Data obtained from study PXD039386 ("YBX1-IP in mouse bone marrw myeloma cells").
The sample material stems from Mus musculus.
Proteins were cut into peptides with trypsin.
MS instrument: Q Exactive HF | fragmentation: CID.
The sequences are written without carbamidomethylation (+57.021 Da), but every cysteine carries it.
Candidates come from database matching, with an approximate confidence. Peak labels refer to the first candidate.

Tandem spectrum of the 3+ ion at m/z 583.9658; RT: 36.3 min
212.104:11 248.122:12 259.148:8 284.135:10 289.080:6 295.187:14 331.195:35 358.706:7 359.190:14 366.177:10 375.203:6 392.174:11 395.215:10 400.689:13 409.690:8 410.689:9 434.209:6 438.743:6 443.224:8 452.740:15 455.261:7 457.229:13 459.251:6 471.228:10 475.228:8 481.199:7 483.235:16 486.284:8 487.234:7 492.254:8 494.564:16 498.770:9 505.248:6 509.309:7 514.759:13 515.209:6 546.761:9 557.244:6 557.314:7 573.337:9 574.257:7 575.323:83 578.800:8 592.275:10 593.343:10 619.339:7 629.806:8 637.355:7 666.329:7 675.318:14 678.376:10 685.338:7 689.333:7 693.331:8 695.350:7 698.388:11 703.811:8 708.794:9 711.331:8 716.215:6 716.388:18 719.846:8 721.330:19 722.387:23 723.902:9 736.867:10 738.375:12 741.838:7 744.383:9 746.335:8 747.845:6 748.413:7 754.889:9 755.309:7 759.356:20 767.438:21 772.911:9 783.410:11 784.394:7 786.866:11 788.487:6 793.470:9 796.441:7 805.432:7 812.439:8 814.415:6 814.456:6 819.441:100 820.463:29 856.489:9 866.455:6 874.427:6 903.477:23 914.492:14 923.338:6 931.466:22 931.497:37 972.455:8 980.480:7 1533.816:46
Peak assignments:
331.195,y3 +PSK
575.323,y5 +PF
722.387,y6 +F
819.441,y7 +P
723.902,y12++
1533.816,y13 +S
574.257,b5
721.330,b6 +F
409.690,b7++ +P
931.466,b8 +L
514.759,b9++ +P
557.314,y5-H2O
400.689,b7-H2O++
457.229,b8-H2O++
693.331,a6
505.248,internal SNRF
Putative peptide: SESNRFPLPFPFPSK [very strong, 99%]
Molecular formula: C83H120N20O22 | Calculated monoisotopic mass: 1748.8886 Da | Protein match: Integrator complex subunit 14 (Ints14, Q8R3P6) | Residues: 137-151 | Taxon: Mus musculus | Order not shown by the fragments: S1-E2, N4-R5, P11-F12, P13-K15